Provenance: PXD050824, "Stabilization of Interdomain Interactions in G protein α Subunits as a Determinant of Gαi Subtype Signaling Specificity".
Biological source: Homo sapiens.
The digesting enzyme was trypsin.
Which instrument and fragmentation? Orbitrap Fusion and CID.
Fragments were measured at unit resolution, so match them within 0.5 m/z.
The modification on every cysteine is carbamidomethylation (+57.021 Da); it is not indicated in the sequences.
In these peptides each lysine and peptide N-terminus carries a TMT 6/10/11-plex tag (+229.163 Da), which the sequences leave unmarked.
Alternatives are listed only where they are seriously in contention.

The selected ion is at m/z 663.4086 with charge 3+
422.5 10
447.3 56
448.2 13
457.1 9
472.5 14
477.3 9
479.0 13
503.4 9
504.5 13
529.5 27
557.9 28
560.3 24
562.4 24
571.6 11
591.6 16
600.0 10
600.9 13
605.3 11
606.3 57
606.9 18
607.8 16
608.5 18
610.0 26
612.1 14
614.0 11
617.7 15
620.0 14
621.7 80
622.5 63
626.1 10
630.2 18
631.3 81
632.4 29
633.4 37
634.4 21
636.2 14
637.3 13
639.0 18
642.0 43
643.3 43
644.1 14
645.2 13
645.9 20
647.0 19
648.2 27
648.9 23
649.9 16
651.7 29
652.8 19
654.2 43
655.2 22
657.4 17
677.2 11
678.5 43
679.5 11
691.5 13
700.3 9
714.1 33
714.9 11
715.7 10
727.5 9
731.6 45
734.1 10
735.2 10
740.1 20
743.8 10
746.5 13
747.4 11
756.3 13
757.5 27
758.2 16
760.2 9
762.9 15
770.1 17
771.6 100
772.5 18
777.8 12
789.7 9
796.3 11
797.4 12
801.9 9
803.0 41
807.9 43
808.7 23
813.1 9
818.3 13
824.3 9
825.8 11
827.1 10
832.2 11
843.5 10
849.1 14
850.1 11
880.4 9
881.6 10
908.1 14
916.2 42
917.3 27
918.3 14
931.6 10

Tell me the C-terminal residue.
Lysine, K.

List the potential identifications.
KQQLTGQLADAK
How sure: very high

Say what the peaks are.
y2 447.3 | y2 iso1 448.2 | y3 562.4 | b7^2+ 621.7 | y4 633.4 | b8^2+ 678.5 | b9^2+ 714.1 | y5 746.5 | b10^2+ 771.6 | b3 843.5 | y7 931.6

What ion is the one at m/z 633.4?
The identity of the m/z 633.4 peak is y4: the last 4 residues (ADAK), charge 1+.